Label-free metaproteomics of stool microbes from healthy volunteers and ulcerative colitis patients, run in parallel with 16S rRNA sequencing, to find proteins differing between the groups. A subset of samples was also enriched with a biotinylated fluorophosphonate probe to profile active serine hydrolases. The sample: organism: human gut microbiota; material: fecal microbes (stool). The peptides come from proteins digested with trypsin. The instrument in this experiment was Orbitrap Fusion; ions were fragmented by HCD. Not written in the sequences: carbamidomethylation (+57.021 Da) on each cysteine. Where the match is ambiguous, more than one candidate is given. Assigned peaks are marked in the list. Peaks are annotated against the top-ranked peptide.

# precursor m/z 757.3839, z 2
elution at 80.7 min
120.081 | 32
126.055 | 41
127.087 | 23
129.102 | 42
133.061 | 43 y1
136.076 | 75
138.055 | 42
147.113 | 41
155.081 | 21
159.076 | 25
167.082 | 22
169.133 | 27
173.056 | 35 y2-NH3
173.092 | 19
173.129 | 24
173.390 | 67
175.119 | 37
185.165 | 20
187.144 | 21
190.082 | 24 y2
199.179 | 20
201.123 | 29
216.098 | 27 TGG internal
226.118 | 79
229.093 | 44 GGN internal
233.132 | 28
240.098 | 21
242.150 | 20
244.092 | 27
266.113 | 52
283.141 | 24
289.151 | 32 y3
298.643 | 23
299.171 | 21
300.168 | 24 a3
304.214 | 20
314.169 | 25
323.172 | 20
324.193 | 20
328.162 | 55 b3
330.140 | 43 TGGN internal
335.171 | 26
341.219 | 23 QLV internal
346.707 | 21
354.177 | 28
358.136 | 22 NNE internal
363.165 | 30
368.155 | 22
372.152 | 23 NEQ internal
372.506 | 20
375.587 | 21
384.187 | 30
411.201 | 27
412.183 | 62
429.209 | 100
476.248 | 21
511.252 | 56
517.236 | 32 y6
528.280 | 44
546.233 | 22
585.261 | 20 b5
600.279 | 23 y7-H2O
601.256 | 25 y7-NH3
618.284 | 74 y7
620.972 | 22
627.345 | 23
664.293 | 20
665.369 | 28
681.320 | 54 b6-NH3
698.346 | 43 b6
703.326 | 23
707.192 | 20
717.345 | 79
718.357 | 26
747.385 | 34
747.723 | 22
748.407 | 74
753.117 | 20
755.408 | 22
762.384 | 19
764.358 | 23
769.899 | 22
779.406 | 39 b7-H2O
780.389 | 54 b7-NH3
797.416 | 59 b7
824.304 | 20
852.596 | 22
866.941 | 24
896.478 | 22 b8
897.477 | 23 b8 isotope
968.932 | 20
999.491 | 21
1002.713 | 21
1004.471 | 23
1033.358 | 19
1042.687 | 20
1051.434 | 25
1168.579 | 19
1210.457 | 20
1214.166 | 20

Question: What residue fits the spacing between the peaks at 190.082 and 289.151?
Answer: They sit 99.069 apart, and that matches valine (V) (residue mass 99.068).

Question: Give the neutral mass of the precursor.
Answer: Evaluating 2 × (m/z − 1.00728) gives 1512.753 Da.

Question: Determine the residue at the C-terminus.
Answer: Asparagine (N)

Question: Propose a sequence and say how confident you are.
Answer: VNNEQLVVTGGNVGN (high, 99%)

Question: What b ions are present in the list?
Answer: b3, b5, b6, b7 and b8.

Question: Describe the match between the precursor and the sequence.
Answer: The m/z should be 757.3839 in theory, so the error is 0.0 ppm.

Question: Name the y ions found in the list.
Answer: y1, y2, y3, y6 and y7.